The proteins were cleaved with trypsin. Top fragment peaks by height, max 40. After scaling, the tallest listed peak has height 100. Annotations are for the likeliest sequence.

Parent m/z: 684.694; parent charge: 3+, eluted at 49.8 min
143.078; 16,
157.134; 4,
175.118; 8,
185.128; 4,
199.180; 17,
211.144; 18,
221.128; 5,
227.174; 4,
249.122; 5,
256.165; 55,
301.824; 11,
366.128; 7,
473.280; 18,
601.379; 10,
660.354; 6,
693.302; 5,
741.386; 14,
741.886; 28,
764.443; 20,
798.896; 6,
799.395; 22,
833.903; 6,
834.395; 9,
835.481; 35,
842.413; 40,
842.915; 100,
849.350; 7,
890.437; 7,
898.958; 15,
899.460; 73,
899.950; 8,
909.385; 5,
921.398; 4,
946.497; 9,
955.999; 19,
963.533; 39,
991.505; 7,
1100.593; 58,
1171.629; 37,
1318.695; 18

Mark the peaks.
175.12 [y1], 473.28 [y4], 601.38 [y5], 764.44 [y6], 835.48 [y7], 963.53 [y8], 1100.59 [y9], 1171.63 [y10], 1318.70 [y11], 741.39 [y12++], 798.90 [y13++], 842.41 [y14++], 898.96 [y15++], 256.17 [b3], 946.50 [y8-NH3], 833.90 [y14-NH3++], 890.44 [y15-NH3++], 157.13 [internal AL-CO], 185.13 [internal AL], 199.18 [internal LL-CO], 227.17 [internal LL], 366.13 [internal SDY]

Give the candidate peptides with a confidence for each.
AALLSDYFAHQAYKGQLR
ID confidence: secure, 99%

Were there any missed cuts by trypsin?
Missed sites: 1, after K14.

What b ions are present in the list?
b3.

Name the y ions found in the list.
y1, y4, y5, y6, y7, y8, y9, y10, y11, y12, y13, y14 and y15.